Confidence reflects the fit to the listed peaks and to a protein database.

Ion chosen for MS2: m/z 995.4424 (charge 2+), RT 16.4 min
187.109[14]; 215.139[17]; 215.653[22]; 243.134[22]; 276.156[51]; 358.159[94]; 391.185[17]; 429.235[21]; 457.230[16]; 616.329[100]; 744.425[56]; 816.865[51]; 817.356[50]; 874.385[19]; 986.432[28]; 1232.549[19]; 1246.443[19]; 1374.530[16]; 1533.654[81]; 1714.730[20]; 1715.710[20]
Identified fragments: {"y5": 616.33, "b3": 358.16, "y13": 1533.65, "y6": 744.43, "y2": 276.16, "y14++": 816.87, "p-H2O++": 986.43, "b2": 243.13, "a4": 429.24, "b15": 1714.73, "y15++": 874.39, "y10": 1232.55, "a2": 215.14, "y3": 391.19, "b4": 457.23}
Proposed sequence: IEDVGEDEDEDKPKDEK, 99%
Modified residues: none; Calculated mass: 1988.8698 Da; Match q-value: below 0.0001; Protein's organism: Nasonia vitripennis; Residues whose order the peaks leave open: I1-E2, G5-D7, E8-D11, P13-K14, E16-K17

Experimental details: Sample source (organism): Nasonia vitripennis. The proteins underwent trypsin digestion. Note that the instrument was Q Exactive HF.